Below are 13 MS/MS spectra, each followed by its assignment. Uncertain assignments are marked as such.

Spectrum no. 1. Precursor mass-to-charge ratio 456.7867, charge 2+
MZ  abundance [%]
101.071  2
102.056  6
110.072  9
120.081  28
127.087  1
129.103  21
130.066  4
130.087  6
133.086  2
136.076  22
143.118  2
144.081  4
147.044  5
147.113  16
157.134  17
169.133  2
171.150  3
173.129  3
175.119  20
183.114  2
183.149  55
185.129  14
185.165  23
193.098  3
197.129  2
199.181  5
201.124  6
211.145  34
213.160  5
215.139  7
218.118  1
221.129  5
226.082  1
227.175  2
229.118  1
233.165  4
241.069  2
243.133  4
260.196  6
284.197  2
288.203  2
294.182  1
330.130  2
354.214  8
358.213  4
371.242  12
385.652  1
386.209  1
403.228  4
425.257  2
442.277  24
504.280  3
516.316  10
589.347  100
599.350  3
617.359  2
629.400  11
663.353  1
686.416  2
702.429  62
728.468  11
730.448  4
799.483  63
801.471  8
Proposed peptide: IPLFAPVR 0.50; alternatively LPLFAPVR 0.50
The sequence fits with Ile and with Leu.
Neutral mass: 911.559 Da
Marked peaks for the first candidate: [(120.081, "Imm-F"), (169.133, "int(PV-CO)"), (175.119, "y1"), (183.149, "a2"), (197.129, "int(PV)"), (211.145, "b2"), (354.214, "y3-NH3"), (358.213, "int(PLF)"), (371.242, "y3"), (442.277, "y4"), (589.347, "y5"), (702.429, "y6"), (799.483, "y7")]

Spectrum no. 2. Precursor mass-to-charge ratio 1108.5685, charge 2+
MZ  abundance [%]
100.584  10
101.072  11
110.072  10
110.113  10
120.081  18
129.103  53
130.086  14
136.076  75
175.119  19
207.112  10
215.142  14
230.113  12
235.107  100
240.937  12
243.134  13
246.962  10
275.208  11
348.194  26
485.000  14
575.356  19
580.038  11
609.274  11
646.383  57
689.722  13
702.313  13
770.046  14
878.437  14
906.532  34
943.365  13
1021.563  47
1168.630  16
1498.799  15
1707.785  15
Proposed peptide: YALEGNATDLFDFIASNVKK 0.90
Theoretical neutral mass: 2215.1161 Da; Taxon: Trypanosoma brucei; Neutral mass: 2215.122 Da
Marked peaks: [(120.081, "Imm-F"), (129.103, "y1-H2O"), (130.086, "y1-NH3"), (136.076, "Imm-Y"), (207.112, "a2"), (235.107, "b2"), (243.134, "int(LE)"), (275.208, "y2"), (348.194, "b3"), (575.356, "y5"), (646.383, "y6"), (702.313, "b7-NH3"), (906.532, "y8"), (1021.563, "y9"), (1168.630, "y10")]

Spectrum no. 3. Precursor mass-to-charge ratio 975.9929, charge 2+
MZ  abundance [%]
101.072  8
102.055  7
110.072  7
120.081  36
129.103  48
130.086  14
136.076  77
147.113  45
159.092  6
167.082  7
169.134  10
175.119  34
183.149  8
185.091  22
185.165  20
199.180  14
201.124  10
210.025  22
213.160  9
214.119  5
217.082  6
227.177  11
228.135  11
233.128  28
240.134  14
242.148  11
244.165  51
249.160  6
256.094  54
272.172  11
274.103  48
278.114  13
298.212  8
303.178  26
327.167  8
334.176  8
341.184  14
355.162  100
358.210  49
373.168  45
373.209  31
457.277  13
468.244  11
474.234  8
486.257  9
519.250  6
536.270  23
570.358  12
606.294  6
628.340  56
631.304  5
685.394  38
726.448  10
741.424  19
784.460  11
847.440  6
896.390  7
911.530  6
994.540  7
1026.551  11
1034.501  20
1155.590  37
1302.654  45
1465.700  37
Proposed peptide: DGTVIYFEDNAGVIVNPK 0.99
Theoretical neutral mass: 1949.9735 Da; Taxon: Trypanosoma brucei; Neutral mass: 1949.971 Da
Marked peaks: [(102.055, "Imm-E"), (120.081, "Imm-F"), (129.103, "y1-H2O"), (130.086, "y1-NH3"), (136.076, "Imm-Y"), (147.113, "y1"), (185.165, "int(VI-CO)"), (201.124, "int(TV)"), (213.160, "int(VI)"), (214.119, "int(VN)"), (228.135, "int(AGV)"), (244.165, "y2"), (256.094, "b3-H2O"), (274.103, "b3"), (341.184, "y3-NH3"), (355.162, "b4-H2O"), (358.210, "y3"), (373.168, "b4"), (457.277, "y4"), (468.244, "b5-H2O"), (486.257, "b5"), (570.358, "y5"), (631.304, "b6-H2O"), (726.448, "y7"), (911.530, "y9"), (1026.551, "y10"), (1155.590, "y11"), (1302.654, "y12")]

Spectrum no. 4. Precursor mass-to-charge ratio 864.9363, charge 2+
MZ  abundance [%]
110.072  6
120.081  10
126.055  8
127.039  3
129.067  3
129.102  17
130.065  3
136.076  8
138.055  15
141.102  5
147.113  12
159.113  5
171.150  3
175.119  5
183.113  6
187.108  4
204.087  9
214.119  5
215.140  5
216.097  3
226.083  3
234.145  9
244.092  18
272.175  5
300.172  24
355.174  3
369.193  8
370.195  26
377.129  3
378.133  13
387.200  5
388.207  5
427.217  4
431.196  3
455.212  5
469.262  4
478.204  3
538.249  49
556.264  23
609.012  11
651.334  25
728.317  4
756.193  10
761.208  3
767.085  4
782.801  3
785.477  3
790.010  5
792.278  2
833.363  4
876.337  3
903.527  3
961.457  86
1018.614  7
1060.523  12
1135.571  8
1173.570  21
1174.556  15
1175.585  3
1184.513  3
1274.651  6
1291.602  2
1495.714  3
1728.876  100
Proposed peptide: (-17.03)-QETLTLVPSREEESK 0.90
Theoretical neutral mass: 1727.8578 Da; Taxon: Trypanosoma brucei; Neutral mass: 1727.858 Da
Marked peaks: [(129.102, "y1-H2O"), (147.113, "y1"), (234.145, "y2"), (427.217, "a4"), (455.212, "b4"), (538.249, "b5-H2O"), (556.264, "b5"), (651.334, "b6-H2O"), (728.317, "int(PSREEE)"), (961.457, "y8"), (1060.523, "y9"), (1274.651, "y11"), (1495.714, "b13")]

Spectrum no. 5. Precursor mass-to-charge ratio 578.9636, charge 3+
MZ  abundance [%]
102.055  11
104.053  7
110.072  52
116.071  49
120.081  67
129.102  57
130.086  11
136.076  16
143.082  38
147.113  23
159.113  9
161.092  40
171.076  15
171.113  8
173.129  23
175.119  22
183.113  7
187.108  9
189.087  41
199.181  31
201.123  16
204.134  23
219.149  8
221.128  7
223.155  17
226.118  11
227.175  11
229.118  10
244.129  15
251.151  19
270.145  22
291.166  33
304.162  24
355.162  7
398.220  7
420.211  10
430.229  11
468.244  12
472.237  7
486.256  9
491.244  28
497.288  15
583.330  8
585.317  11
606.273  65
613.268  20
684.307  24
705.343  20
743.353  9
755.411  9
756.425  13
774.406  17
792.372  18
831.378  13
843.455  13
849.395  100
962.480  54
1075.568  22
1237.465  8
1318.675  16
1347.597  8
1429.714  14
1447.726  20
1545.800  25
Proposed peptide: STVEDKLLGSVDAESGK 0.99
Theoretical neutral mass: 1733.8683 Da; Taxon: Trypanosoma brucei; Neutral mass: 1733.869 Da
Marked peaks: [(102.055, "Imm-E"), (129.102, "y1-H2O"), (130.086, "y1-NH3"), (147.113, "y1"), (161.092, "a2"), (171.076, "b2-H2O"), (171.113, "int(LG)"), (173.129, "int(TV-CO)"), (183.113, "int(TV-H2O)"), (187.108, "y2-NH3"), (189.087, "b2"), (199.181, "int(LL-CO)"), (201.123, "int(TV)"), (204.134, "y2"), (227.175, "int(LL)"), (229.118, "int(VE)"), (244.129, "int(DK)"), (270.145, "b3-H2O"), (291.166, "y3"), (420.211, "y4"), (472.237, "int(VEDK)"), (486.256, "int(EDKL)"), (491.244, "y5"), (606.273, "y6"), (705.343, "y7"), (792.372, "y8"), (831.378, "y9-H2O"), (849.395, "y9"), (962.480, "y10"), (1075.568, "y11"), (1318.675, "y13"), (1429.714, "y14-H2O"), (1447.726, "y14")]

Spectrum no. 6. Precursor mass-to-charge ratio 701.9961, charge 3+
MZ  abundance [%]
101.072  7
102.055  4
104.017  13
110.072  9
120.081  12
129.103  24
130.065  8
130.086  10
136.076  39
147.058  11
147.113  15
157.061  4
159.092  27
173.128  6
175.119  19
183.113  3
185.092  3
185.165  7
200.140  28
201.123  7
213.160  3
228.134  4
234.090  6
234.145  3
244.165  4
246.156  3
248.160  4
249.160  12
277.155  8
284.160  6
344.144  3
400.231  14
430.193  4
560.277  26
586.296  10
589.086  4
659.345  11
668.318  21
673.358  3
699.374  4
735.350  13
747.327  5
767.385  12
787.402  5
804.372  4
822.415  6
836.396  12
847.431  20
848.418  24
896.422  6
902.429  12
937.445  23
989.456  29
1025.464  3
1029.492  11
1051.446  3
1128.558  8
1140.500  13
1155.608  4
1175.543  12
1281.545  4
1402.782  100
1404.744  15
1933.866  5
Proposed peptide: KDDAPGYGYTVTTGDESLSK 0.90
Theoretical neutral mass: 2102.9644 Da; Taxon: Trypanosoma brucei; Neutral mass: 2102.966 Da
Marked peaks: [(102.055, "Imm-E"), (129.103, "y1-H2O"), (130.086, "y1-NH3"), (136.076, "Imm-Y"), (147.113, "y1"), (234.145, "y2"), (430.193, "b4"), (560.277, "y11-H2O(2+)"), (735.350, "y7"), (747.327, "b7"), (836.396, "y8"), (937.445, "y9"), (1051.446, "b10-NH3")]

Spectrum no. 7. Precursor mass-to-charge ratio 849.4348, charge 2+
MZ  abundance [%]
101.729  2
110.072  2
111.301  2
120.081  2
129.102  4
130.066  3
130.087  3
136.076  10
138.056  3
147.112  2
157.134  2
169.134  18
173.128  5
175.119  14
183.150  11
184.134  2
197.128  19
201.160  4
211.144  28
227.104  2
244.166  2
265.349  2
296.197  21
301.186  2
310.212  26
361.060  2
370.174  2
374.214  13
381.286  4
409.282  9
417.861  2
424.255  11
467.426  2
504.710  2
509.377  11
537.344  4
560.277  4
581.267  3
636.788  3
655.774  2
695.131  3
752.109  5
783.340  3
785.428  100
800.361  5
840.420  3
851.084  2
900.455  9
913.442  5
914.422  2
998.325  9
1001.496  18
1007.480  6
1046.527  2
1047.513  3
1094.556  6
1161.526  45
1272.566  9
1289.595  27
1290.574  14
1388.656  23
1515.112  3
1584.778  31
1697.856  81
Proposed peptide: IPVVQC(+57.02)TDPTNVAQR 0.99
Theoretical neutral mass: 1696.8567 Da; Taxon: Trypanosoma brucei; Neutral mass: 1696.855 Da
Marked peaks: [(169.134, "int(PV-CO)"), (175.119, "y1"), (183.150, "a2"), (197.128, "int(PV)"), (211.144, "b2"), (296.197, "int(PVV)"), (310.212, "b3"), (374.214, "y3"), (381.286, "a4"), (409.282, "b4"), (424.255, "int(PVVQ)"), (537.344, "b5"), (581.267, "y10(2+)"), (636.788, "y11-NH3(2+)"), (785.428, "y7"), (840.420, "p-H2O(2+)"), (900.455, "y8"), (913.442, "b8"), (1001.496, "y9"), (1161.526, "y10"), (1272.566, "y11-NH3"), (1289.595, "y11"), (1388.656, "y12"), (1584.778, "y14"), (1697.856, "p")]

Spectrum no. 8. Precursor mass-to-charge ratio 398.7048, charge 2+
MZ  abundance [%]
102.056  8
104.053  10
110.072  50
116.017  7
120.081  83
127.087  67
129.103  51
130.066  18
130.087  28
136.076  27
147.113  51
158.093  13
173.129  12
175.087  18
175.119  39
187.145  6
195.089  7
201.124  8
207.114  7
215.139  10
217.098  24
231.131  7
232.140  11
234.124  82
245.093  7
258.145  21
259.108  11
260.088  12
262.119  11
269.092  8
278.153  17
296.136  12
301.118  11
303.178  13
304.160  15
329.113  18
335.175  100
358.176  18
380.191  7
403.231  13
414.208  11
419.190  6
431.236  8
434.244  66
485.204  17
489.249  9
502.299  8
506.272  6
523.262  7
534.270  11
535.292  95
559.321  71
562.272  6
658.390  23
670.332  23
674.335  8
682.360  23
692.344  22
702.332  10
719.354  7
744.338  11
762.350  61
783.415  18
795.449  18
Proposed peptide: NFTVGMK 0.99
Theoretical neutral mass: 795.3949 Da; Taxon: Trypanosoma brucei; Neutral mass: 795.395 Da
Marked peaks: [(104.053, "Imm-M"), (120.081, "Imm-F"), (129.103, "y1-H2O"), (130.087, "y1-NH3"), (147.113, "y1"), (234.124, "a2"), (245.093, "b2-NH3"), (258.145, "int(TVG)"), (262.119, "b2"), (278.153, "y2"), (335.175, "y3"), (434.244, "y4"), (535.292, "y5"), (682.360, "y6")]

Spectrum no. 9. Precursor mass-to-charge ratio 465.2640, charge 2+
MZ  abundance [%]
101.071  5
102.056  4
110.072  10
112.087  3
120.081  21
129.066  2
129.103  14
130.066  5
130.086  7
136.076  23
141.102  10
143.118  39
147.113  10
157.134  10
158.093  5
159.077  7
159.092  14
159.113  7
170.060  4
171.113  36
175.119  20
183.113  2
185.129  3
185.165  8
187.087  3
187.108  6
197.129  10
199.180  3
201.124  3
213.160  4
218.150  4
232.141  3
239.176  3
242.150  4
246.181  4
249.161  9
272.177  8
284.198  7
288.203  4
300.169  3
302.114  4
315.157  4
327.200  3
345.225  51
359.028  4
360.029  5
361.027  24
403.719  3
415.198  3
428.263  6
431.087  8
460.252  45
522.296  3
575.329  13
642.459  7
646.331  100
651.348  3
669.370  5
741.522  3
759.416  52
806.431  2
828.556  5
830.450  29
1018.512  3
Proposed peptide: VAIWDLGR 0.99
Theoretical neutral mass: 928.5131 Da; Taxon: Trypanosoma brucei; Neutral mass: 928.513 Da
Marked peaks: [(112.087, "Imm-R-NH3"), (143.118, "a2"), (157.134, "int(AI-CO)"), (158.093, "y1-NH3"), (159.092, "Imm-W"), (171.113, "b2"), (175.119, "y1"), (185.129, "int(AI)"), (232.141, "y2"), (272.177, "int(IW-CO)"), (284.198, "b3"), (300.169, "int(IW)"), (302.114, "int(WD)"), (315.157, "y5-NH3(2+)"), (345.225, "y3"), (415.198, "int(IWD)"), (460.252, "y4"), (646.331, "y5"), (759.416, "y6"), (830.450, "y7")]

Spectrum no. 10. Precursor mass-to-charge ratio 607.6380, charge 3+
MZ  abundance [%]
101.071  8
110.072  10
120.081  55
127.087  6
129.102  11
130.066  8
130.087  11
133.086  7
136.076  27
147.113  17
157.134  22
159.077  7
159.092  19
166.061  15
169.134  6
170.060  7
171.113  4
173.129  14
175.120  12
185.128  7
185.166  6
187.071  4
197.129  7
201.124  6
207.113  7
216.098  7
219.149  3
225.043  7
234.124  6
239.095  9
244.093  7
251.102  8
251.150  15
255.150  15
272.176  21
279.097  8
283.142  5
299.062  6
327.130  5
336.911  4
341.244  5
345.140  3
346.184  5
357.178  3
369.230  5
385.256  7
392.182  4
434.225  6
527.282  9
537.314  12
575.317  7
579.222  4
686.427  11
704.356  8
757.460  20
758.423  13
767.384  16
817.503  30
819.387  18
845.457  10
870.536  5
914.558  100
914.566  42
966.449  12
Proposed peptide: ALGADVLSQFDESQNVK 0.90
Theoretical neutral mass: 1819.8952 Da; Taxon: Trypanosoma brucei; Neutral mass: 1819.892 Da
Marked peaks: [(101.071, "Imm-Q"), (120.081, "Imm-F"), (129.102, "y1-H2O"), (130.087, "y1-NH3"), (147.113, "y1"), (157.134, "a2"), (185.128, "b2"), (244.093, "int(GAD)"), (327.130, "int(ESQ-H2O)"), (345.140, "int(ESQ)"), (357.178, "int(LGAD)"), (527.282, "b6"), (575.317, "y5"), (704.356, "y6"), (819.387, "y7"), (966.449, "y8")]

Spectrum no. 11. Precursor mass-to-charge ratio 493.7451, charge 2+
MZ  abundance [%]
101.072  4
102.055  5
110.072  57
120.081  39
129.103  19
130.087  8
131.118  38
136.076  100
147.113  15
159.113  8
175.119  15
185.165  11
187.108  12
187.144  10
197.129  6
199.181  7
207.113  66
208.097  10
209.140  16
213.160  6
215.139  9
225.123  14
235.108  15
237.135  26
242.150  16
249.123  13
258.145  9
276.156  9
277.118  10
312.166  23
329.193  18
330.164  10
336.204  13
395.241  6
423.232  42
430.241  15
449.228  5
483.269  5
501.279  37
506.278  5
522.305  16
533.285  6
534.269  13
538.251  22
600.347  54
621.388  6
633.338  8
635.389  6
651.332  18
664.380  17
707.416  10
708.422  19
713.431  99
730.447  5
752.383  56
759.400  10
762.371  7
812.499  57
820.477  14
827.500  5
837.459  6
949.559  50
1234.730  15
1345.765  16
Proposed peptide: AYTLDFEK 0.99
Theoretical neutral mass: 985.4757 Da; Taxon: Trypanosoma brucei; Neutral mass: 985.476 Da
Marked peaks: [(102.055, "Imm-E"), (120.081, "Imm-F"), (129.103, "y1-H2O"), (130.087, "y1-NH3"), (136.076, "Imm-Y"), (147.113, "y1"), (207.113, "a2"), (235.108, "b2"), (258.145, "y2-H2O"), (276.156, "y2"), (330.164, "int(TLD)"), (538.251, "y4"), (651.332, "y5"), (752.383, "y6")]

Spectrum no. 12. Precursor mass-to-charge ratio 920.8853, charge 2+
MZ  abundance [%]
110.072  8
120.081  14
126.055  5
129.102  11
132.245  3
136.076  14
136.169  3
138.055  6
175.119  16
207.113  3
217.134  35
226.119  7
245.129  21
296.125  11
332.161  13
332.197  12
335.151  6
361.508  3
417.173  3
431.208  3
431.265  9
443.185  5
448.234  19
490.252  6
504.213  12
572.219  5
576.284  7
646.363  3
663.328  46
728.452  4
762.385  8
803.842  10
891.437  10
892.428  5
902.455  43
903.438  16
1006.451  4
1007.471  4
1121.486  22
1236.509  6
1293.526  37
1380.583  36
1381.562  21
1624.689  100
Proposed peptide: ESPFSGDDDEVSQLC(+57.02)R 0.99
Theoretical neutral mass: 1839.7581 Da; Taxon: Trypanosoma brucei; Neutral mass: 1839.756 Da
Marked peaks: [(120.081, "Imm-F"), (175.119, "y1"), (217.134, "int(PF-CO)"), (245.129, "int(PF)"), (296.125, "b3-H2O"), (332.161, "int(SPF)"), (335.151, "y2"), (431.208, "y3-NH3"), (443.185, "b4-H2O"), (448.234, "y3"), (576.284, "y4"), (663.328, "y5"), (762.385, "y6"), (803.842, "y14-H2O(2+)"), (891.437, "y7"), (1006.451, "y8"), (1121.486, "y9"), (1236.509, "y10"), (1293.526, "y11"), (1380.583, "y12"), (1624.689, "y14")]

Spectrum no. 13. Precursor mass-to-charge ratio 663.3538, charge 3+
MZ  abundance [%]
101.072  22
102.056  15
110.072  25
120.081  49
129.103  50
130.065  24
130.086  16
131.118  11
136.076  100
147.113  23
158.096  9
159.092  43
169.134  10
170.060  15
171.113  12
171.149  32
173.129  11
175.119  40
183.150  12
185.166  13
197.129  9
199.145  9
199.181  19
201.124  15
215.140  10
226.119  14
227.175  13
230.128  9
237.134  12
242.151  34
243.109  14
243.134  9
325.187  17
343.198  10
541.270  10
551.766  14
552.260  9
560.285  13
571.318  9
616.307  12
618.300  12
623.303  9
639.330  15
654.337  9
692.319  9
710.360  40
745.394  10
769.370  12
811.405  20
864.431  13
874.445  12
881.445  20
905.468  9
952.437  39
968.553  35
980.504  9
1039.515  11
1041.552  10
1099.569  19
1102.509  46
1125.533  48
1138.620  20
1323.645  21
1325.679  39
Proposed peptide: LQTIPDAPIEVTPVDSHR 0.90
Theoretical neutral mass: 1987.0375 Da; Taxon: Trypanosoma brucei; Neutral mass: 1987.040 Da
Marked peaks: [(101.072, "Imm-Q"), (102.056, "Imm-E"), (110.072, "Imm-H"), (175.119, "y1"), (242.151, "b2"), (325.187, "b3-H2O"), (343.198, "b3"), (710.360, "y6"), (811.405, "y7"), (1039.515, "y9")]

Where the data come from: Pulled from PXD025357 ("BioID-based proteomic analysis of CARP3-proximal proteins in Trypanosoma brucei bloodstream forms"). Source organism: Trypanosoma brucei. The protein sample was treated with trypsin for digestion. The spectra were recorded on Q Exactive. Fragments with a clear isotope pattern were recalculated as singly charged ions.